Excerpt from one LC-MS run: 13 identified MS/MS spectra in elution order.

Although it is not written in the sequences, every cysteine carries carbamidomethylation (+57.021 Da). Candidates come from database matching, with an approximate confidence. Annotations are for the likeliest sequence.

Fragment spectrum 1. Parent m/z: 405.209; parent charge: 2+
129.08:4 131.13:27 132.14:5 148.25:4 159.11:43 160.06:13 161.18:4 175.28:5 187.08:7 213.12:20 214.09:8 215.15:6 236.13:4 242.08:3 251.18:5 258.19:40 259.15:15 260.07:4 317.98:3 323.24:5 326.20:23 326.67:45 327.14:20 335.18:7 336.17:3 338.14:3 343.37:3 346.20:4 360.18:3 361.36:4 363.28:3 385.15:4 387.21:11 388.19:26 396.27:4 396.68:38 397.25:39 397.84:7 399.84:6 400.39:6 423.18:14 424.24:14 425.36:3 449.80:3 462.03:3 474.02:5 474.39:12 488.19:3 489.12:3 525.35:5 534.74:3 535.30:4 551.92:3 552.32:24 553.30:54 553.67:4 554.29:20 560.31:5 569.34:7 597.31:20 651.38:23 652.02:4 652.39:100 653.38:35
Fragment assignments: 175.28 = y1, 423.18 = y3, 552.32 = y4, 651.38 = y5, 326.67 = y5 2+, 159.11 = b2, 258.19 = b3, 387.21 = b4, 488.19 = b5, 535.30 = y4-NH3, 131.13 = a2
Possible sequences: {"SAVETFR": 0.99}
Modifications: none; Calculated monoisotopic mass: 808.4079 Da

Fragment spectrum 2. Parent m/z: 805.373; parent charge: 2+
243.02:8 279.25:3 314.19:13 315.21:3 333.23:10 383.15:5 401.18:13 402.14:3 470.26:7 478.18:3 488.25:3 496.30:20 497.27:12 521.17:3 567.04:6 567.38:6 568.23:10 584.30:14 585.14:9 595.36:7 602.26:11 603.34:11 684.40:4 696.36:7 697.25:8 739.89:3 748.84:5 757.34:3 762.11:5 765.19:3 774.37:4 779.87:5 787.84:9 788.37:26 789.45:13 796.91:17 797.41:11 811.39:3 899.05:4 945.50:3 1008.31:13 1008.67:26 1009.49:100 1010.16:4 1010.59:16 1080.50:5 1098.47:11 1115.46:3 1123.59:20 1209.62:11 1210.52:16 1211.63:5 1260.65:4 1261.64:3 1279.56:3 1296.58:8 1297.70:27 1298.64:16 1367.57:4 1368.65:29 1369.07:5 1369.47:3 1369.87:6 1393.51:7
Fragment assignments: 333.23 = y3, 496.30 = y4, 595.36 = y5, 696.36 = y6, 1008.67 = y9, 1209.62 = y11, 1296.58 = y12, 1367.57 = y13, 684.40 = y13 2+, 243.02 = b2, 314.19 = b3, 401.18 = b4, 488.25 = b5, 602.26 = b6, 478.18 = y4-H2O, 1279.56 = y12-NH3, 383.15 = b4-H2O, 470.26 = b5-H2O, 584.30 = b6-H2O, 1260.65 = b12-NH3, 402.14 = b4 M+1, 1261.64 = b12-NH3 M+1
Possible sequences: {"NQASSNPTNTVYDAK": 0.99}
Modifications: none; Calculated monoisotopic mass: 1608.7380 Da

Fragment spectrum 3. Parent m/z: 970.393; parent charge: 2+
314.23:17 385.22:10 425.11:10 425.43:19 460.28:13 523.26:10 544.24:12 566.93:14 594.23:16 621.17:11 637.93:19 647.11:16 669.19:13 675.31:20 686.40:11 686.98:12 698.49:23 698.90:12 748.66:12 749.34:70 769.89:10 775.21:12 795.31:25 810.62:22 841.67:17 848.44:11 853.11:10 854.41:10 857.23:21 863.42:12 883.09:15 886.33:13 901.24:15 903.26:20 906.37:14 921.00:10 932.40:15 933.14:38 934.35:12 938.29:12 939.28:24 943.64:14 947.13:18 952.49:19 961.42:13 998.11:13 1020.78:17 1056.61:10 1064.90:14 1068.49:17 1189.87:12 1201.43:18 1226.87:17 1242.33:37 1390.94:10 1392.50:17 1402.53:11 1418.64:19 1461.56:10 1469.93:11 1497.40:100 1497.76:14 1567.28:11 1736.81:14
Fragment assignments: 594.23 = y5, 883.09 = y7, 998.11 = y8, 1242.33 = y10, 1497.40 = y13, 749.34 = y13 2+, 857.23 = y15 2+, 314.23 = b3, 698.49 = b7, 1461.56 = b13, 1736.81 = b15, 425.11 = b4-H2O, 961.42 = precursor-H2O 2+
Possible sequences: {"ILSEPSAEDDECDM[Oxidation]QGK": 0.99}
Modifications: oxidation on M14; Calculated monoisotopic mass: 1938.7823 Da

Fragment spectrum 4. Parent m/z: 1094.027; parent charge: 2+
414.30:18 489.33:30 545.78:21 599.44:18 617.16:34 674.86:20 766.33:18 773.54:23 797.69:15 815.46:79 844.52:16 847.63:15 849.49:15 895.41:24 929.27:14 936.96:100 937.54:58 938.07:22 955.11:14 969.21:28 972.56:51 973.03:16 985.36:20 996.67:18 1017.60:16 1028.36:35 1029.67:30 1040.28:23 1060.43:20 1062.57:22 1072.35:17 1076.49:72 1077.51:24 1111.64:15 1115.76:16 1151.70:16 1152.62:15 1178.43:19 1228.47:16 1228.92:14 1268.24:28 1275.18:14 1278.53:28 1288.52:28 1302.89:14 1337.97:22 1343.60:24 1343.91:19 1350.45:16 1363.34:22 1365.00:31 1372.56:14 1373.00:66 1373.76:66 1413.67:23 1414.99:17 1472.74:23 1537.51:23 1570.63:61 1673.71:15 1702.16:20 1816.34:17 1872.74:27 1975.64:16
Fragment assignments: 489.33 = y5, 617.16 = y6, 844.52 = y8, 972.56 = y9, 1413.67 = y14, 1872.74 = y18, 936.96 = y18 2+, 1343.60 = b14, 1570.63 = b16, 414.30 = y4-H2O, 985.36 = b11-NH3
Possible sequences: {"GSVAPTNM[Oxidation]GGNNVQQVQGGSLR": 0.90}
Modifications: oxidation on M8; Calculated monoisotopic mass: 2186.0498 Da

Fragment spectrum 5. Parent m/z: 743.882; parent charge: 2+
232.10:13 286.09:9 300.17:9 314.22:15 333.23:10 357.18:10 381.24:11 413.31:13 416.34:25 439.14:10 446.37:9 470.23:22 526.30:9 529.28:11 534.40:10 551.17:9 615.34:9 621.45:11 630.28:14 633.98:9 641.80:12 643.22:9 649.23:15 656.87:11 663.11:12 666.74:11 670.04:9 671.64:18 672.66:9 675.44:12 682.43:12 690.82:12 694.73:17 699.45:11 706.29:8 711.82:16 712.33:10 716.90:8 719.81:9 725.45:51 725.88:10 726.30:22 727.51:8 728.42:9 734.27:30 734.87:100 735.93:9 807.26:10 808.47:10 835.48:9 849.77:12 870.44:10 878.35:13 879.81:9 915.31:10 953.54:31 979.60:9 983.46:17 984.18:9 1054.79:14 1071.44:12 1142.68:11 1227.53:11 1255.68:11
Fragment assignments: 232.10 = y2, 416.34 = y4, 529.28 = y5, 671.64 = y7, 728.42 = y8, 953.54 = y10, 1054.79 = y11, 286.09 = b3, 534.40 = b5, 1071.44 = b11, 1142.68 = b12, 1255.68 = b13, 870.44 = b9-NH3, 734.87 = precursor-H2O 2+, 672.66 = y7 M+1
Possible sequences: {"ADVM[Oxidation]TPQGAAIAIGR": 0.99}
Modifications: oxidation on M4; Calculated monoisotopic mass: 1485.7610 Da

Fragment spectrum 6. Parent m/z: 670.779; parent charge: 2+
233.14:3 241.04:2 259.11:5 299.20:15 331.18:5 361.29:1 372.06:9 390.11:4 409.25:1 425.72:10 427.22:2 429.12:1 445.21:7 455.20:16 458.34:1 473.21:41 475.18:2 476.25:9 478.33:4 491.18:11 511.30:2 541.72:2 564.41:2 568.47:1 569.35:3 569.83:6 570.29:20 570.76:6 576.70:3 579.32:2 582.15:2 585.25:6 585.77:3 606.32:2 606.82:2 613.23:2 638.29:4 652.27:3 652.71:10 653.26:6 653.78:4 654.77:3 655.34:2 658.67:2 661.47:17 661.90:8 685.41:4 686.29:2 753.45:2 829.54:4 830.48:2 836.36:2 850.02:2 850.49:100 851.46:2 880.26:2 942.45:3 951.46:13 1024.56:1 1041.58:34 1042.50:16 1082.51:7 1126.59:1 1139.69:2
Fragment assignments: 331.18 = y3, 478.33 = y4, 638.29 = y5, 850.49 = y7, 425.72 = y7 2+, 951.46 = y8, 476.25 = y8 2+, 1082.51 = y9, 541.72 = y9 2+, 259.11 = b2, 390.11 = b3, 491.18 = b4, 372.06 = b3-H2O, 473.21 = b4-H2O, 570.29 = b5-H2O, 685.41 = b6-H2O, 661.47 = precursor-H2O 2+, 686.29 = b6-H2O M+1, 851.46 = y7 M+1
Possible sequences: {"EEMTPDCFGVR": 0.99}
Modifications: only the fixed ones; Calculated monoisotopic mass: 1339.5537 Da

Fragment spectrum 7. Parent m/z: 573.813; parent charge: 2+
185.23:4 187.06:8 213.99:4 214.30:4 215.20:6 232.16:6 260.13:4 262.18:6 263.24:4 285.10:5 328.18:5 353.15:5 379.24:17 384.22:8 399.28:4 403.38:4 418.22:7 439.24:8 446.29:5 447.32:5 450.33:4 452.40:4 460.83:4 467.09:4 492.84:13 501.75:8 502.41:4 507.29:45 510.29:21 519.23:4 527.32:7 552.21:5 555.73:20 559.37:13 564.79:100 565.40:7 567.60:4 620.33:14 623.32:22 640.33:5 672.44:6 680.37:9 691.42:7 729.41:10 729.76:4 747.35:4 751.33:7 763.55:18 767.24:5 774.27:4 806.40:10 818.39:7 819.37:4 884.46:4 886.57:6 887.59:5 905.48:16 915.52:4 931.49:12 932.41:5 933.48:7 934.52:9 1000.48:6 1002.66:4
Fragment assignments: 232.16 = y2, 379.24 = y3, 450.33 = y4, 507.29 = y5, 620.33 = y6, 691.42 = y7, 806.40 = y8, 905.48 = y9, 527.32 = b5, 640.33 = b6, 915.52 = b9, 215.20 = y2-NH3, 1000.48 = y10-H2O, 439.24 = b4-NH3, 510.29 = b5-NH3, 623.32 = b6-NH3, 680.37 = b7-NH3, 751.33 = b8-NH3, 564.79 = precursor-H2O 2+
Possible sequences: {"QIVDAIGAFGR": 0.99}
Modifications: none; Calculated monoisotopic mass: 1145.6193 Da

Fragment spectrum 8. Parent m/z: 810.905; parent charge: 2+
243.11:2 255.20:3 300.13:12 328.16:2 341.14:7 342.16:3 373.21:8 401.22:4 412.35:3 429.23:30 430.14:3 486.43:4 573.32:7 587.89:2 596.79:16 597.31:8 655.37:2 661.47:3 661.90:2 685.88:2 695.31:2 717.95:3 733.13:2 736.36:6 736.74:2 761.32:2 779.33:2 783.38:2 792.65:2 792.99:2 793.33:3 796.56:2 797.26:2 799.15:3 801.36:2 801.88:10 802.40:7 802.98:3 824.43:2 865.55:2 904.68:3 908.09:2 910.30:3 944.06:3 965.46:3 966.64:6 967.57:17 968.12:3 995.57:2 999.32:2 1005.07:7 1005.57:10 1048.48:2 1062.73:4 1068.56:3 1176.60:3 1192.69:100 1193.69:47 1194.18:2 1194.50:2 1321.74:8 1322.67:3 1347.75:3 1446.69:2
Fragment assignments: 373.21 = y3, 486.43 = y4, 573.32 = y5, 736.36 = y6, 865.55 = y7, 966.64 = y8, 1192.69 = y10, 596.79 = y10 2+, 1321.74 = y11, 661.47 = y11 2+, 717.95 = y12 2+, 300.13 = b3, 429.23 = b4, 655.37 = b6, 1048.48 = b9, 1347.75 = b12, 1446.69 = b13, 401.22 = a4, 801.88 = precursor-H2O 2+, 430.14 = b4 M+1, 1193.69 = y10 M+1, 1322.67 = y11 M+1
Possible sequences: {"DALEPETEYSIVVR": 0.99}
Modifications: none; Calculated monoisotopic mass: 1619.8043 Da

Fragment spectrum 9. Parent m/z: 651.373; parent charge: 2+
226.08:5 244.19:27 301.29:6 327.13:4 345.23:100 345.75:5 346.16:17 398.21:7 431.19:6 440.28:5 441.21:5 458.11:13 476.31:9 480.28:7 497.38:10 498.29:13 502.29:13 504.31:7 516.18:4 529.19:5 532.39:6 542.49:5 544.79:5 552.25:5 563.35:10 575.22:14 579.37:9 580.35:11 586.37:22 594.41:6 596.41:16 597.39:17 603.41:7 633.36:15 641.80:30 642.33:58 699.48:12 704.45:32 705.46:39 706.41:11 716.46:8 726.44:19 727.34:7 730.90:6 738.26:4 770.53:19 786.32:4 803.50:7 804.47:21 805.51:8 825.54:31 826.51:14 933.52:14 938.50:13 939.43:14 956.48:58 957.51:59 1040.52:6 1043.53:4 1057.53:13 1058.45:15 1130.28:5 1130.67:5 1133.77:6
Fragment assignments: 244.19 = y2, 345.23 = y3, 586.37 = y6, 699.48 = y7, 770.53 = y8, 933.52 = y9, 1133.77 = y11, 532.39 = b5, 603.41 = b6, 716.46 = b7, 957.51 = b10, 1058.45 = b11, 226.08 = y2-H2O, 327.13 = y3-H2O, 440.28 = y4-H2O, 441.21 = y4-NH3, 1040.52 = b11-H2O, 504.31 = a5, 642.33 = precursor-H2O 2+
Possible sequences: {"APSLYAIGALTPK": 0.99}
Modifications: none; Calculated monoisotopic mass: 1300.7391 Da

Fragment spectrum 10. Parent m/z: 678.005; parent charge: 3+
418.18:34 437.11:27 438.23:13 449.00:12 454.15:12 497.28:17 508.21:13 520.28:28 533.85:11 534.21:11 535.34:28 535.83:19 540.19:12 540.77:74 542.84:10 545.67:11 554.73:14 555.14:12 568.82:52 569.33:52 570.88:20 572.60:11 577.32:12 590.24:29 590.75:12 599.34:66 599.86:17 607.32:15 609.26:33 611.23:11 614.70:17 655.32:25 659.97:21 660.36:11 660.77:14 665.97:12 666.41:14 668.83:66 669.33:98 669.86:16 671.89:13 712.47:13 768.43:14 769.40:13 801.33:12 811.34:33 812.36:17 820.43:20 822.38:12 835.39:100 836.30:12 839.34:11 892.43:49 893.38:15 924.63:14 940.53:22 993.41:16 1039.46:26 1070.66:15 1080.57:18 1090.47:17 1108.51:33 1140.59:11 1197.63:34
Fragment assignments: 437.11 = y3, 508.21 = y4, 609.26 = y5, 835.39 = y7, 418.18 = y7 2+, 892.43 = y8, 993.41 = y9, 497.28 = y9 2+, 1108.51 = y10, 554.73 = y10 2+, 611.23 = y11 2+, 811.34 = b7, 1039.46 = b9, 520.28 = b9 2+, 1140.59 = b10, 570.88 = b10 2+, 1197.63 = b11, 599.34 = b11 2+, 712.47 = b13 2+ or b6, 812.36 = b7 M+1, 836.30 = y7 M+1, 893.38 = y8 M+1
Possible sequences: {"LLHSFNVLDTGPETAFDR": 0.99}
Modifications: none; Calculated monoisotopic mass: 2031.0062 Da

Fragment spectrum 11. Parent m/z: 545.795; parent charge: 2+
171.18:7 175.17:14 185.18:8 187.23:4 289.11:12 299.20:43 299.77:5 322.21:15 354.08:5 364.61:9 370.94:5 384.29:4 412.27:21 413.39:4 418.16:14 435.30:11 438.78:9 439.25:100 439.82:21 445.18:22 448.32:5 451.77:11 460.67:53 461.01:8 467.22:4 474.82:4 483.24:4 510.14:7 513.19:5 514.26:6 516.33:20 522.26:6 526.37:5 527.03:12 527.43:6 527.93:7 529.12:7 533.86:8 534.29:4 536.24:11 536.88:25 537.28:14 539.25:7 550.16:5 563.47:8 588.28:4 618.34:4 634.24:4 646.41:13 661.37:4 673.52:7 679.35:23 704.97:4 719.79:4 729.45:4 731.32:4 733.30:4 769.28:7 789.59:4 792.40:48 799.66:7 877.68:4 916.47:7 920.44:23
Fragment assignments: 175.17 = y1, 322.21 = y2, 435.30 = y3, 679.35 = y5, 792.40 = y6, 920.44 = y7, 460.67 = y7 2+, 171.18 = b2, 299.20 = b3, 412.27 = b4, 916.47 = b8, 661.37 = y5-H2O, 451.77 = y7-H2O 2+, 384.29 = a4, 536.88 = precursor-H2O 2+, 413.39 = b4 M+1
Possible sequences: {"AVQLEDLFR": 0.99}
Modifications: none; Calculated monoisotopic mass: 1089.5819 Da

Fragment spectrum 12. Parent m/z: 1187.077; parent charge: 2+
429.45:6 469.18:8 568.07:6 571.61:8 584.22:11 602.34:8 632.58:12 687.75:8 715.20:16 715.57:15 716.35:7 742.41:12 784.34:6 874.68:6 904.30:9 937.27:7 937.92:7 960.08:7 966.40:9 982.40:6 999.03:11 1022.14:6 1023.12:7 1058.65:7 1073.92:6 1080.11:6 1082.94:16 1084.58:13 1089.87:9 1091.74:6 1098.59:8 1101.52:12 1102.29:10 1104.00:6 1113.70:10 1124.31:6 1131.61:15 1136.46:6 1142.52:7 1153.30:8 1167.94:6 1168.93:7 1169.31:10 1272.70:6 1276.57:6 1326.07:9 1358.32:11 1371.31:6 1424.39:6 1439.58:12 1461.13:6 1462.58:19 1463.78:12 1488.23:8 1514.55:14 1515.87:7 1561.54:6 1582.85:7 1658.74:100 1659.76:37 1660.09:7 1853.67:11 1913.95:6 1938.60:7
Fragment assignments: 1276.57 = y12, 1462.58 = y13, 1561.54 = y14, 1658.74 = y15, 602.34 = b6, 715.20 = b7, 1582.85 = b15, 1113.70 = y21-H2O 2+, 584.22 = b6-H2O, 784.34 = a8, 1463.78 = y13 M+1, 1659.76 = y15 M+1
Possible sequences: {"ECIAAGIPVWSSPDVQIQM[Oxidation]GAK": 0.90}
Modifications: oxidation on M19; Calculated monoisotopic mass: 2372.1505 Da

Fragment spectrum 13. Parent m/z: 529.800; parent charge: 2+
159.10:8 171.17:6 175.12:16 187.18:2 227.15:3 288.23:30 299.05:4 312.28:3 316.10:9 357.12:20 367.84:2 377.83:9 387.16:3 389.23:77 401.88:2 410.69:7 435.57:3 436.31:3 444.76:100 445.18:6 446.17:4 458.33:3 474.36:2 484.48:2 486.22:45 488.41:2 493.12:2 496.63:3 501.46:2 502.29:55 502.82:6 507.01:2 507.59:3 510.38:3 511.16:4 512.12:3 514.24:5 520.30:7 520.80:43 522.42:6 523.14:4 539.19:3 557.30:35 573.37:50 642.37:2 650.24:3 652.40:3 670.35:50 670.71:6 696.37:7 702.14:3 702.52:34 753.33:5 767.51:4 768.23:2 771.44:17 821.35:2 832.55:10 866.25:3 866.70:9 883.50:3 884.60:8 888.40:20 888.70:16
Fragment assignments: 175.12 = y1, 288.23 = y2, 389.23 = y3, 502.29 = y4, 573.37 = y5, 702.52 = y6, 888.40 = y7, 444.76 = y7 2+, 171.17 = b2, 357.12 = b3, 486.22 = b4, 557.30 = b5, 670.35 = b6, 771.44 = b7, 884.60 = b8, 539.19 = b5-H2O, 652.40 = b6-H2O, 753.33 = b7-H2O, 642.37 = a6, 520.80 = precursor-H2O 2+, 159.10 = immonium W
Possible sequences: {"GLWEALTLR": 0.99}
Modifications: none; Calculated monoisotopic mass: 1057.5920 Da

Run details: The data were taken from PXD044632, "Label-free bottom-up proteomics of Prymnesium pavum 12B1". Sample source (organism): Prymnesium parvum. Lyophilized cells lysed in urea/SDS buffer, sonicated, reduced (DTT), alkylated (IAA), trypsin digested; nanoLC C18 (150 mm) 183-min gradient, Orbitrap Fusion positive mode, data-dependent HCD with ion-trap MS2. Sample details: strain: 12B1; material: lyophilized cell pellet; extract: tryptic peptides (urea/SDS lysate). The digest was prepared with trypsin. Acquisition: CID on Orbitrap Fusion. Fragment m/z values are accurate only to about 0.5.